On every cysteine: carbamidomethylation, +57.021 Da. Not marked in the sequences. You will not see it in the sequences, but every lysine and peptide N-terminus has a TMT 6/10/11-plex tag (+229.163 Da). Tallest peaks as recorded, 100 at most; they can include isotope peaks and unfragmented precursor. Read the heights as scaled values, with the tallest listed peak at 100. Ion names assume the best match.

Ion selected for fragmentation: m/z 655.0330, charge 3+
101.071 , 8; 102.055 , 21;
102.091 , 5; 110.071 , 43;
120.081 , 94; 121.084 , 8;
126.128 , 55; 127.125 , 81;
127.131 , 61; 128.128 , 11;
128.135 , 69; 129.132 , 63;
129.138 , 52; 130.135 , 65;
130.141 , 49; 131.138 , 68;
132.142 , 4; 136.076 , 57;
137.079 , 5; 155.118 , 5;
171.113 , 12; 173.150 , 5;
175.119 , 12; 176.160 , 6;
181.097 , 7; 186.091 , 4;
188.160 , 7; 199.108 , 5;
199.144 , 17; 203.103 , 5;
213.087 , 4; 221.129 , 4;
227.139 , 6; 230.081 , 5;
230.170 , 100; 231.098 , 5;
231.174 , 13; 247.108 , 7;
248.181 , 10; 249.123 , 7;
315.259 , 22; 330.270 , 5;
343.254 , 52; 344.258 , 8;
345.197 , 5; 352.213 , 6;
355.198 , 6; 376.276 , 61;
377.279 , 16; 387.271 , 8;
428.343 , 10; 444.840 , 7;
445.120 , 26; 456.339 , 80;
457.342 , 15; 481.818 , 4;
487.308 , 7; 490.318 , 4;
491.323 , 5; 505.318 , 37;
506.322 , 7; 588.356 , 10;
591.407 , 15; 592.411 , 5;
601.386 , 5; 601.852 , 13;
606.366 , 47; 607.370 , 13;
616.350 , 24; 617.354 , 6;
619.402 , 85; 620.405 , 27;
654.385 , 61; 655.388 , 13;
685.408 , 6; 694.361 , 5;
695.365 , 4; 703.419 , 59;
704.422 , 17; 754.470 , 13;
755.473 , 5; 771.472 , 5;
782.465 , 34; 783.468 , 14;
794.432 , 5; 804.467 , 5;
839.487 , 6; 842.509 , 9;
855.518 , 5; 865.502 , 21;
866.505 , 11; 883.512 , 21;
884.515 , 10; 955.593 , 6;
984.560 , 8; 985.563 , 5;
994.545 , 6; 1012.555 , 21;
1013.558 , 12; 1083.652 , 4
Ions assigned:
m/z 102.055: E immonium
m/z 120.081: F immonium
m/z 121.084: F immonium iso1
m/z 126.128: tag reporter
m/z 127.125: tag reporter
m/z 127.131: tag reporter
m/z 128.128: tag reporter
m/z 128.135: tag reporter
m/z 129.132: tag reporter
m/z 129.138: tag reporter
m/z 130.135: tag reporter
m/z 130.141: tag reporter
m/z 131.138: tag reporter
m/z 132.142: tag reporter iso1
m/z 136.076: Y immonium
m/z 137.079: Y immonium iso1
m/z 171.113: internal TP-CO
m/z 181.097: internal TP-H2O
m/z 199.108: internal TP
m/z 203.103: internal TE-CO
m/z 213.087: internal TE-H2O
m/z 221.129: internal FT-CO
m/z 230.170: tag ion
m/z 231.098: internal TE
m/z 231.174: tag ion iso1
m/z 249.123: internal FT
m/z 315.259: a1
m/z 343.254: b1
m/z 344.258: b1 iso1
m/z 352.213: y4 2+
m/z 376.276: y1
m/z 377.279: y1 iso1
m/z 428.343: a2
m/z 456.339: b2
m/z 457.342: b2 iso1
m/z 487.308: y2-H2O
m/z 505.318: y2
m/z 506.322: y2 iso1
m/z 588.356: y3-H2O
m/z 591.407: a3
m/z 592.411: a3 iso1
m/z 601.386: b3-H2O
m/z 606.366: y3
m/z 607.370: y3 iso1
m/z 619.402: b3
m/z 620.405: b3 iso1
m/z 685.408: y4-H2O
m/z 703.419: y4
m/z 704.422: y4 iso1
m/z 754.470: a4
m/z 755.473: a4 iso1
m/z 782.465: b4
m/z 783.468: b4 iso1
m/z 804.467: y5
m/z 855.518: a5
m/z 865.502: b5-H2O
m/z 866.505: b5-H2O iso1
m/z 883.512: b5
m/z 884.515: b5 iso1
m/z 984.560: a6
m/z 985.563: a6 iso1
m/z 994.545: b6-H2O
m/z 1012.555: b6
m/z 1013.558: b6 iso1
Rank 1: LLYYTEFTPTEK
Posterior probability: 99%
Close rivals: nothing close
Mods: only the fixed ones; Theoretical neutral mass: 1962.0756 Da; Error: +0.8 ppm; Intensity explained: 82%; Bond coverage: 11 of 11; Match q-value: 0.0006; Protein: Beta-2-microglobulin (B2M, P61769); Measured neutral mass: 1962.077 Da; Residues the ladder does not order: none

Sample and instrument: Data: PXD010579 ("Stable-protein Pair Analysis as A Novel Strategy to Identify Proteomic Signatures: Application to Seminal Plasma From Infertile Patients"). The material is from Homo sapiens. The protease used was trypsin. The instrument was LTQ Orbitrap Velos, and the fragmentation method was HCD.